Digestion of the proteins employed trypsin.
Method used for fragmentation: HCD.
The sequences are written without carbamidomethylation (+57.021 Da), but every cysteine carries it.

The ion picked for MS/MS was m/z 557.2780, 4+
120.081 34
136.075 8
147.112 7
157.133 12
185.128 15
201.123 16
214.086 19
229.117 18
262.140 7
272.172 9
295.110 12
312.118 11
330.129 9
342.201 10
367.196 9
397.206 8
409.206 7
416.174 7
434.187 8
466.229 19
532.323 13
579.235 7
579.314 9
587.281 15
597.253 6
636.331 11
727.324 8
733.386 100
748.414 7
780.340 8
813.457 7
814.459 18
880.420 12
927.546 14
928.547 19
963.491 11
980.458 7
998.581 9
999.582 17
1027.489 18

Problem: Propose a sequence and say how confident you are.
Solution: EEALSTGGLDLIFM(ox)PGLGFDK
Certainty: firm
Competing matches: none in contention

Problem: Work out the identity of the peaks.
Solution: y1 at 147.112 | y2 at 262.140 | y3 at 409.206 | y4 at 466.229 | y5 at 579.314 | y6 at 636.331 | y7 at 733.386 | y7(2+) at 367.196 | y8 at 880.420 | y9 at 1027.489 | b3 at 330.129 | y9-64 at 963.491 | b3-18 at 312.118 | b8-18 at 727.324 | int(AL-28) at 157.133 | int(AL) at 185.128 | int(LS) at 201.123 | int(LD) at 229.117 | int(FM(ox)) at 295.110 | int(LDL) at 342.201 | int(PGLGFD) at 587.281 | imm F at 120.081

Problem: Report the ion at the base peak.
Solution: The signal at m/z 733.386 corresponds to y7, namely the last 7 residues (PGLGFDK), charge 1+.

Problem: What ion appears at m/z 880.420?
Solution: The identity of the m/z 880.420 peak is y8: the last 8 residues (MPGLGFDK), charge 1+.

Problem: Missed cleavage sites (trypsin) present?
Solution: Missed sites: 0.

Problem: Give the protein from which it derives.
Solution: 5-formyltetrahydrofolate cyclo-ligase (MTHFS, P49914), residues 121 to 141.